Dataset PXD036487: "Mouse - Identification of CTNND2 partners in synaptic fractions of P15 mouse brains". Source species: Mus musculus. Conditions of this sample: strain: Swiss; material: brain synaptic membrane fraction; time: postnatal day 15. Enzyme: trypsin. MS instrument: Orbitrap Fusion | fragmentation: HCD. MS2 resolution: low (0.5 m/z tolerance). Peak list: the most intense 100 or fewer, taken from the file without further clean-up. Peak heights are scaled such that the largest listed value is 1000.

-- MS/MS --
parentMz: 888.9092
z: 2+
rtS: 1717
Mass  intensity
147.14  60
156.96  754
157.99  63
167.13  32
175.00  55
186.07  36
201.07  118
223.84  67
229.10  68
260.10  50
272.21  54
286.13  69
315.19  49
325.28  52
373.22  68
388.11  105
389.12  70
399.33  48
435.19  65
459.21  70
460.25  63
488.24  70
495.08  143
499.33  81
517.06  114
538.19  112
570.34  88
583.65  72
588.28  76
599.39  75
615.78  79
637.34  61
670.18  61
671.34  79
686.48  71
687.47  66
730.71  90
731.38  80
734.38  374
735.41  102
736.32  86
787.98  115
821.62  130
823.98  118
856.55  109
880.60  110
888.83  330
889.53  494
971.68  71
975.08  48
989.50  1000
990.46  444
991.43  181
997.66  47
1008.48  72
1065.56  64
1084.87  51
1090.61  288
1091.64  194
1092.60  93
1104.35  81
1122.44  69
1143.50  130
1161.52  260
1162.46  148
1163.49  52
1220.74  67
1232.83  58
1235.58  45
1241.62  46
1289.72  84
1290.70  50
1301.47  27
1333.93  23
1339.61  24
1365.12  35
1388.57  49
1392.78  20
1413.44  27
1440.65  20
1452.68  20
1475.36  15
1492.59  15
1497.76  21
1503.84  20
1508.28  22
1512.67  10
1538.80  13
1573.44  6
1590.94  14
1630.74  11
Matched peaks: 147.14 is y1; 201.07 is a2; 229.10 is b2; 286.13 is b3; 373.22 is b4; 435.19 is y5; 488.24 is b5; 495.08 is y11^2; 538.19 is y6; 588.28 is a7; 637.34 is y7; 670.18 is b8-NH3; 734.38 is y8; 735.41 is y8 isotope; 989.50 is y11; 990.46 is y11 isotope; 1090.61 is y12; 1091.64 is y12 isotope; 1122.44 is b13-H2O; 1143.50 is y13-H2O; 1161.52 is y13; 1162.46 is y13 isotope; 1289.72 is y15; 1290.70 is y15 isotope; 1630.74 is b19
Proposed peptide: VEGSN(deam)GAATPSAPVCGSGSK (98%)
Modifications: deamidation on N5; Calculated monoisotopic mass: 1775.7996 Da; Precursor mass error: +2.4 ppm; Bonds covered: 12 of 19; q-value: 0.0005; Organism: Mus musculus; Observed mass: 1775.804 Da; Order not fixed by the main ion series: V1-E2, G6-A7, P10-A12, G16-S19